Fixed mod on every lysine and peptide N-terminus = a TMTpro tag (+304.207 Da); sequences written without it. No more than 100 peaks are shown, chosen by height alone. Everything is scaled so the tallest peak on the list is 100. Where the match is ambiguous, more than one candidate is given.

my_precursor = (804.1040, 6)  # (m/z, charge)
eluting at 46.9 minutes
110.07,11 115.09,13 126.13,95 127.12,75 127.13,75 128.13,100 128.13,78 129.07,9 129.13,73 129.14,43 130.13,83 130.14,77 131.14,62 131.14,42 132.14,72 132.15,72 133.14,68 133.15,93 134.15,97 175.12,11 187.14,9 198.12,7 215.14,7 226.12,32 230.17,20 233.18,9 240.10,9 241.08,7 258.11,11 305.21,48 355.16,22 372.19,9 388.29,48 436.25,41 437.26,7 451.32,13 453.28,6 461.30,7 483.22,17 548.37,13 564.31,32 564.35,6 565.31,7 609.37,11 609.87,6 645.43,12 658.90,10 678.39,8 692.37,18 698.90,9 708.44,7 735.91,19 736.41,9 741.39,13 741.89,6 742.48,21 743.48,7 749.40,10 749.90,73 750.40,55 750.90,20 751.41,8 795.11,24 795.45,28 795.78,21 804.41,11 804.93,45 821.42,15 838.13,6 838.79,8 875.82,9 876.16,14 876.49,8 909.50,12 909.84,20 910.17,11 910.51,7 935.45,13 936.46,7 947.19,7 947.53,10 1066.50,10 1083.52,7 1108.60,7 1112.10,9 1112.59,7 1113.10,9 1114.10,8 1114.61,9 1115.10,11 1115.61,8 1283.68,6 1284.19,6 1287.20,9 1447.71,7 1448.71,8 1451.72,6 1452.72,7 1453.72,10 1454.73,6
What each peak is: immonium H = 110.07 | reporter = 126.13 | reporter = 127.12 | reporter = 127.13 | reporter = 128.13 | reporter = 128.13 | reporter = 129.13 | reporter = 129.14 | reporter = 130.13 | reporter = 130.14 | reporter = 131.14 | reporter = 131.14 | reporter = 132.14 | reporter = 132.15 | reporter = 133.14 | reporter = 133.15 | reporter = 134.15 | internal LT-CO = 187.14 | internal PQ-CO = 198.12 | internal LT = 215.14 | internal PQ = 226.12 | internal QE-H2O = 240.10 | internal QE = 258.11 | cleaved tag = 305.21 | internal PQE = 355.16 | b1 = 436.25 | b1 isotope = 437.26 | y1 = 451.32 | internal PQEQ = 483.22 | y2 = 548.37 | b2 = 564.31 | internal MK = 564.35 | b2 isotope = 565.31 | y8++ = 609.37 | y8++ isotope = 609.87 | y3 = 645.43 | y9++ = 658.90 | internal NMK = 678.39 | b3 = 692.37 | y10++ = 708.44 | b7-NH3++ = 741.39 | b7-NH3++ isotope = 741.89 | y4 = 742.48 | y4 isotope = 743.48 | b7++ = 749.90 | b7++ isotope = 750.40 | b7++ 2nd isotope = 750.90 | b7++ 3rd isotope = 751.41 | y18+++ = 795.11 | y18+++ isotope = 795.45 | y18+++ 2nd isotope = 795.78 | b4 = 821.42 | y19+++ = 838.13 | y20+++ = 875.82 | y20+++ isotope = 876.16 | y20+++ 2nd isotope = 876.49 | y21+++ = 909.50 | y21+++ isotope = 909.84 | y21+++ 2nd isotope = 910.17 | y21+++ 3rd isotope = 910.51 | b5 = 935.45 | b5 isotope = 936.46 | y22+++ = 947.19 | y22+++ isotope = 947.53 | b6 = 1066.50
Peptide matches:
  MQQENMKPQEQLTLEPYERDHAVVVGVYRPPPK - 99%
Theoretical neutral mass: 4818.5771 Da | Organism: Homo sapiens

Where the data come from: The material is from Homo sapiens. Sample details: strain: LNCaP; material: nuclear lysate. Peptides were generated by digestion with trypsin. The measurements used Orbitrap Exploris 480 as the mass spectrometer and HCD for fragmentation.